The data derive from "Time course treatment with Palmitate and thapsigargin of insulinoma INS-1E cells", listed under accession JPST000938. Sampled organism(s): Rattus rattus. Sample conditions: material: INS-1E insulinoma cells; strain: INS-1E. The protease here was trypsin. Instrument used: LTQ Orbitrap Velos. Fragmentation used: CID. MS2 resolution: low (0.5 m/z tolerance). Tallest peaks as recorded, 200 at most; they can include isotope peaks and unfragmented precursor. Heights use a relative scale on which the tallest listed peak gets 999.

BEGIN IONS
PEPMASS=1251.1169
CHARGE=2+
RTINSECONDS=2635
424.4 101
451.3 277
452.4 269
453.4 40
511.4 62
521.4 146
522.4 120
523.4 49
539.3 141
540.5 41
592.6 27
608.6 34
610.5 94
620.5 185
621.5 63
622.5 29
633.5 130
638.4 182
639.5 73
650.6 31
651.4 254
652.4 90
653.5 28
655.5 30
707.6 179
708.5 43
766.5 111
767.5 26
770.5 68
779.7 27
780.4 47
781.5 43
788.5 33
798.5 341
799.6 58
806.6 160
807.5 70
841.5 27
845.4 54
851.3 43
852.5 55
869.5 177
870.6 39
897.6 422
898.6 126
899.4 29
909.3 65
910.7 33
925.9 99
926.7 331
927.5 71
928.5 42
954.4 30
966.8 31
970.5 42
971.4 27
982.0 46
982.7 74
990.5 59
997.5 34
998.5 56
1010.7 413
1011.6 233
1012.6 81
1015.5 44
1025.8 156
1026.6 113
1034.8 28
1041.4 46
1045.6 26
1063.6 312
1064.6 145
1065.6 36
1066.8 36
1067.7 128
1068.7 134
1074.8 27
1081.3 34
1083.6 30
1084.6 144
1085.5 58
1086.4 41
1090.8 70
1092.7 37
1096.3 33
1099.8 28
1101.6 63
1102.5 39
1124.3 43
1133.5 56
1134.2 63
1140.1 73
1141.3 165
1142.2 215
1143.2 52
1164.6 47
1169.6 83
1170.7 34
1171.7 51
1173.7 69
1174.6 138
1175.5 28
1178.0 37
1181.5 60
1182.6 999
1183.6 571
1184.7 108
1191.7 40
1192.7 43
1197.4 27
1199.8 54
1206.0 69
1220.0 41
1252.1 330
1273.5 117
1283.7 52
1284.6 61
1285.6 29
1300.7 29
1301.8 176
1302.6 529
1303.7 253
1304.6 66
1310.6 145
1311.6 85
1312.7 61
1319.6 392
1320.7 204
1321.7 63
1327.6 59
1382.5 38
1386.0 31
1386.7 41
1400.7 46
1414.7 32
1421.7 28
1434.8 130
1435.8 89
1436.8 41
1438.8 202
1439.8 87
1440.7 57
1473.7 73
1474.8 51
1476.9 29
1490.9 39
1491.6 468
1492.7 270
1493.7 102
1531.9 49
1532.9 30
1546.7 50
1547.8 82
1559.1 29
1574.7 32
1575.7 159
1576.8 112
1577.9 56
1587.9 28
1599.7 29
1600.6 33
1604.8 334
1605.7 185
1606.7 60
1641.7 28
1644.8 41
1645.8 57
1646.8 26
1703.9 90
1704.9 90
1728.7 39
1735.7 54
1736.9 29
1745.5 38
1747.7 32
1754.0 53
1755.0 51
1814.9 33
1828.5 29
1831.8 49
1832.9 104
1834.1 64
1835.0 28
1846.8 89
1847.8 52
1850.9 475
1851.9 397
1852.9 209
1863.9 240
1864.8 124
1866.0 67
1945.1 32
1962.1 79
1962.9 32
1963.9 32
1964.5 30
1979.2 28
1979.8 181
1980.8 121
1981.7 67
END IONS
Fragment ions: 451.3: y1; 522.4: y2; 651.4: y3; 766.5: y4; 926.7: y5; 1063.6: y6; 1191.7: y7; 1319.6: y8; 1434.8: y9; 1491.6: y10; 1604.8: y11; 1703.9: y12; 1863.9: y13; 452.4: b1; 539.3: b2; 638.4: b3; 798.5: b4; 897.6: b5; 1010.7: b6; 1067.7: b7; 1182.6: b8; 1310.6: b9; 1438.8: b10; 1575.7: b11; 1850.9: b13; 925.9: b13(2+); 1979.8: b14; 633.5: y3-H2O; 1174.6: y7-NH3; 1302.6: y8-NH3; 1473.7: y10-H2O; 1846.8: y13-NH3; 1945.1: y14-H2O; 521.4: b2-H2O; 620.5: b3-H2O; 780.4: b4-H2O; 1164.6: b8-H2O; 1832.9: b13-H2O; 424.4: a1; 511.4: a2; 610.5: a3; 770.5: a4; 869.5: a5; 453.4: b1 iso1; 523.4: y2 iso1; 540.5: b2 iso1; 621.5: b3-H2O iso1; 639.5: b3 iso1; 652.4: y3 iso1; 767.5: y4 iso1; 799.6: b4 iso1; 898.6: b5 iso1; 927.5: y5 iso1; 1011.6: b6 iso1; 1064.6: y6 iso1; 1175.5: y7-NH3 iso1; 1183.6: b8 iso1; 1303.7: y8-NH3 iso1; 1311.6: b9 iso1; 1320.7: y8 iso1; 1435.8: y9 iso1; 1439.8: b10 iso1; 1492.7: y10 iso1; 1576.8: b11 iso1; 1605.7: y11 iso1; 1704.9: y12 iso1; 1847.8: y13-NH3 iso1; 1851.9: b13 iso1; 1864.8: y13 iso1; 1980.8: b14 iso1
Suggested sequence: (itraq8)-FSVC(cam)VLGDQQHC(cam)DEAK(itraq8) (prob. 0.99)
Chemical formula: C92[13C]14H169N29[15N]2O34S2
Matched intensity: 64%
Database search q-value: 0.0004
Neutral mass: 2500.219 Da
Residues whose order the peaks leave open: none